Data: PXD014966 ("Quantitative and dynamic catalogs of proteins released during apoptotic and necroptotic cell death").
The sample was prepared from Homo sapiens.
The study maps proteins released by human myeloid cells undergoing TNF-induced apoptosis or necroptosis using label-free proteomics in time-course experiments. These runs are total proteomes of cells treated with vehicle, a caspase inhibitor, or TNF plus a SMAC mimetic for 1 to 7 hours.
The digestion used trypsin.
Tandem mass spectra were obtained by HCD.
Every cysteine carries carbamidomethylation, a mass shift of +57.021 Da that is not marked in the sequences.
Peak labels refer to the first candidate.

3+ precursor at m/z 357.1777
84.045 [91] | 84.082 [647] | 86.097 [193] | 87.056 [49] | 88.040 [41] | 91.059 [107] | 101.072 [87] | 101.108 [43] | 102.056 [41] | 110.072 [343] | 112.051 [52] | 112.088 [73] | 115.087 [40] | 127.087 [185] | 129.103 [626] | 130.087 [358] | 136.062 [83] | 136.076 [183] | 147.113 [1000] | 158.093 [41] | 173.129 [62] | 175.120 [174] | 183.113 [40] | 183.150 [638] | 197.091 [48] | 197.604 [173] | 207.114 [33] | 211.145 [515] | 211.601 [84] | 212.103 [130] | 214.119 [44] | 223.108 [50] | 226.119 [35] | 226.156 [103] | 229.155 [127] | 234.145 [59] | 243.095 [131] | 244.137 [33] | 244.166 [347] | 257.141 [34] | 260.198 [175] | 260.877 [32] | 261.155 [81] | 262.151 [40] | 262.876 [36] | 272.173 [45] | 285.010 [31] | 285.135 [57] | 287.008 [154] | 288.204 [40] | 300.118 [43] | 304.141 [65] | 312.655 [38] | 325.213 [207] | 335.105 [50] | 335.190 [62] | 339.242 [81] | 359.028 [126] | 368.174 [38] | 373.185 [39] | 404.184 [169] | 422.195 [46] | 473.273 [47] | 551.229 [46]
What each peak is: 147.113 [y1 +K] | 234.145 [y2 +S] | 335.190 [y3 +T] | 285.135 [b2 +HF] | 422.195 [b3 +H] | 211.601 [b3++] | 304.141 [b5++ +AN] | 368.174 [b6++ +Q] | 129.103 [y1-H2O] | 130.087 [y1-NH3] | 404.184 [b3-H2O] | 257.141 [a2] | 84.045 [imm. Q-NH3] | 84.082 [imm. K-NH3] | 87.056 [imm. N] | 101.072 [imm. Q] | 101.108 [imm. K] | 110.072 [imm. H]
ID: HFHANQTSK (0.99)
PTMs: none
Formula: C46H68N16O14
Calculated mass: 1068.5101 Da
Error: +1.1 ppm
Intensity explained: 43%
Bonds covered: 6 of 8
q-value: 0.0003
Taxon: Homo sapiens